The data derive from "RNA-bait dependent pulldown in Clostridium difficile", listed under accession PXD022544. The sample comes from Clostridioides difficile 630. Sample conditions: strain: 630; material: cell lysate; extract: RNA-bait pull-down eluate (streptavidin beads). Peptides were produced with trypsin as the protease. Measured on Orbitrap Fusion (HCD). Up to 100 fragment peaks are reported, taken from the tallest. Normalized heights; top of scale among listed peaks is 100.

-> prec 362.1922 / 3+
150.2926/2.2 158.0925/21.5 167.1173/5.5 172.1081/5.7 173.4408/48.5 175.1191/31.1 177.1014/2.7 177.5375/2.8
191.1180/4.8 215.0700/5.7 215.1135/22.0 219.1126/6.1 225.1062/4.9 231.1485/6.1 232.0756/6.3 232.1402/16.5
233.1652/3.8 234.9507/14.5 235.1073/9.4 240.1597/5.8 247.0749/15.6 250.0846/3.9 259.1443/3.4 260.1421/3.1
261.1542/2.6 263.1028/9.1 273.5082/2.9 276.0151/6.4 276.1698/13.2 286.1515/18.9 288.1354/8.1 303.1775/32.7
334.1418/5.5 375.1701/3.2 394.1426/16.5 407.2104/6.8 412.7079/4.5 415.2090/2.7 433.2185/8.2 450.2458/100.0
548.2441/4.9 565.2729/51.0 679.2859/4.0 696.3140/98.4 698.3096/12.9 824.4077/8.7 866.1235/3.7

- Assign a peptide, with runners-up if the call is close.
  IFKMDFAGR
P(correct): 0.99

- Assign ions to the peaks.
  158.0925 y1-NH3
175.1191 y1
191.1180 int FA-CO
215.1135 y2-NH3
219.1126 int FA
232.1402 y2
233.1652 a2
235.1073 int DF-CO
247.0749 int MD
260.1421 int KM
263.1028 int DF
276.1698 int FK
286.1515 y3-NH3
303.1775 y3
334.1418 int DFA
375.1701 int KMD
394.1426 int MDF
407.2104 int FKM
412.7079 y7^2
433.2185 y4-NH3
450.2458 y4
548.2441 y5-NH3
565.2729 y5
679.2859 y6-NH3
696.3140 y6
824.4077 y7

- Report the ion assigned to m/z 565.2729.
  m/z 565.2729 is identified as y5, representing the last 5 residues (DFAGR), charge 1+.

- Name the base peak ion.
  m/z 450.2458 is identified as y4, representing the last 4 residues (FAGR), charge 1+.

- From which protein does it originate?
  Polyribonucleotide nucleotidyltransferase (pnp, Q18BI4), residues 6 to 14.